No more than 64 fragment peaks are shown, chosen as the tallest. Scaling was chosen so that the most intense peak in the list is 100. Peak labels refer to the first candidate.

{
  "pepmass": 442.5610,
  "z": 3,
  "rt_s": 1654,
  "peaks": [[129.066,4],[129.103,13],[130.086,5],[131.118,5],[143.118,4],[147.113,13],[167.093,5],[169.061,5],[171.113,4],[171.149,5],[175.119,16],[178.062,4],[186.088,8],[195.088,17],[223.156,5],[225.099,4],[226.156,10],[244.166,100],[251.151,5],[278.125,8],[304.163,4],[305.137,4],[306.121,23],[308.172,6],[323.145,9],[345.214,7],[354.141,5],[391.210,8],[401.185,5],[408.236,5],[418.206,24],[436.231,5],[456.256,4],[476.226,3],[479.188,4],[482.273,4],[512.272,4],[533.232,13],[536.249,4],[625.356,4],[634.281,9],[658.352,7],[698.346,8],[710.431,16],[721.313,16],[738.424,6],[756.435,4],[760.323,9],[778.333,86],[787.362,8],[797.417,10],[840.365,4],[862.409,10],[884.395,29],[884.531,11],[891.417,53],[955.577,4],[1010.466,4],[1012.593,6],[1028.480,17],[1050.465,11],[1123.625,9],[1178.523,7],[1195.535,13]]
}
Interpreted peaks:
y1 +K	147.113
y3 +PT	345.214
y4 +H	482.273
y6 +TD	698.346
y7 +V	797.417
b2 +VA	171.113
y1-H2O	129.103
y1-NH3	130.086
a2	143.118
Hits: {"VAETQVTDHPTK": 0.85, "VAETQVTDHTPK": 0.05}
Modified residues: none; Monoisotopic mass: 1324.6623 Da; Matched intensity: 9%; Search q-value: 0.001; From protein: Dolichyl-diphosphooligosaccharide--protein glycosyltransferase subunit 1 (g.27752, A0A1B6EHK5); Residues whose order the peaks leave open: V1-A2, E3-Q5, T7-D8, P10-T11
Looks chimeric with: LQGHLGSTDNER (3+, m/z 442.88): y1 175.119, y2 304.163, y3 418.206, b4 436.231, y4 533.232, y5 634.281, y6 721.313, y7 778.333, y8 891.417, y9 1028.480

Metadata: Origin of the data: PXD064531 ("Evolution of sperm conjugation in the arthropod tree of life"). The study traces how sperm conjugation evolved across arthropods and uses comparative proteomics of spermatostyles (sperm conjugate structures) from true bugs to test for molecular convergence with beetles. Spermatostyles pooled from several males were prepared in two replicate samples per species, each split into four gel slices. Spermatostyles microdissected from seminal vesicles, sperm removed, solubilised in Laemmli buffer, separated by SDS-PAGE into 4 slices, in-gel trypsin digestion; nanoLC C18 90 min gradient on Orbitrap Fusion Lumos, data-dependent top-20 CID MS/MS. The sample: organism: Cuerna striata; material: spermatostyles (pooled from several males); extract: SDS-PAGE gel slice, in-gel tryptic digest; fraction: gel slice 2. Digestion of the proteins employed trypsin. Which instrument? Orbitrap Fusion Lumos.